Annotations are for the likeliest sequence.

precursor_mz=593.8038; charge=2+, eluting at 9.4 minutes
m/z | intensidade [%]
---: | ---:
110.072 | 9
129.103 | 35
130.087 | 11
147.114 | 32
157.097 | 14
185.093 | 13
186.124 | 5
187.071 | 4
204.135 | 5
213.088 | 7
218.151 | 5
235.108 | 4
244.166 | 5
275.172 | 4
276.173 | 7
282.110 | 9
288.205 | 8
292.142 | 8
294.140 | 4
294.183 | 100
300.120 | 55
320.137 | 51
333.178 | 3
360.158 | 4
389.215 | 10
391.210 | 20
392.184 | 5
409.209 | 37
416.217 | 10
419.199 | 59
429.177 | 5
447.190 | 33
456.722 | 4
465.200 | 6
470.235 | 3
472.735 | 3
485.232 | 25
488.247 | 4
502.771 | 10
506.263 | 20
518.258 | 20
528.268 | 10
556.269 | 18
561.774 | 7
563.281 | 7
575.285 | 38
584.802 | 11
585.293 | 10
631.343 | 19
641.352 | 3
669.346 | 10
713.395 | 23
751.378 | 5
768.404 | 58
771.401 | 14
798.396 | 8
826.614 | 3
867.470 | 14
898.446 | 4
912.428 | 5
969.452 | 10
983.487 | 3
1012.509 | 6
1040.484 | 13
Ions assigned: 147.114 = y1+ +K, 218.151 = y2+ +A, 275.172 = y3+ +G, 389.215 = y4+ +N, 518.258 = y5+ +E, 631.343 = y6+ +I, 768.404 = y7+ +H, 867.470 = y8+ +V, 502.771 = y9++ +H, 320.137 = b3+ +[Gln->pyro-Glu]-QAH, 419.199 = b4+ +V, 556.269 = b5+ +H, 669.346 = b6+ +I, 798.396 = b7+ +E, 912.428 = b8+ +N, 456.722 = b8++, 969.452 = b9+ +G, 485.232 = b9++, 1040.484 = b10+ +A, 129.103 = y1-H2O+, 130.087 = y1-NH3+, 751.378 = y7-NH3+, 292.142 = a3+, 391.210 = a4+, 528.268 = a5+, 641.352 = a6+, 584.802 = p-H2O++, 585.293 = p-NH3++, 110.072 = imm. H
Proposed peptide: [Gln->pyro-Glu]-QAHVHIENGAK
Chance of being right: 99%
Alternative assignments: none
Formula: C51H79N17O16
Share of listed intensity explained: 51%
Backbone bonds with an ion: 9 of 10
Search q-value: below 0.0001
Observed mass: 1185.593 Da
Order not fixed by the main ion series: Q1-A2

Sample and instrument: The study covers Nitratidesulfovibrio vulgaris str. Hildenborough and Methanococcus maripaludis S2. Recorded for this sample: material: whole cells; medium: CCMA medium, anaerobic, 37 °C; time: stationary phase. Proteins were proteolysed with trypsin. The spectra come from Orbitrap Exploris 480, and fragmentation was by HCD.